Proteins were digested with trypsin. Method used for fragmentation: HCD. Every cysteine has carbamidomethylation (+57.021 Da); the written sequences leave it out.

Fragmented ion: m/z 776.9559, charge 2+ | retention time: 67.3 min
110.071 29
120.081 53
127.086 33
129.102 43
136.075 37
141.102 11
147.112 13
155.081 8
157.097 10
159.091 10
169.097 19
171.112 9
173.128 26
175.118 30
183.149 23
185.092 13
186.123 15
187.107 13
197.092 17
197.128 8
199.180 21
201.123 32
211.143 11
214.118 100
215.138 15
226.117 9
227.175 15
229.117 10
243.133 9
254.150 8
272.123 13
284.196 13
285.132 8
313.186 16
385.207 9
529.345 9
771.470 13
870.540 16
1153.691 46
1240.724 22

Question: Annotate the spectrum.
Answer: y1 at 175.118, a2 at 186.123, b2-NH3 at 197.092, b2 at 214.118, SPS internal at 272.123, b3 at 313.186, y4 at 529.345, y6 at 771.470, y7 at 870.540, y10 at 1153.691, y11 at 1240.724

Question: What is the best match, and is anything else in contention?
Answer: VNVSPSVVLELLQR
Match confidence: 0.99

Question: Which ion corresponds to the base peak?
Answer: You are looking at b2 at m/z 214.118, which corresponds to the first 2 residues (VN), charge 1+.

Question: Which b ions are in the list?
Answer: b2 and b3.

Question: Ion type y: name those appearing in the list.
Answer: y1, y4, y6, y7, y10 and y11.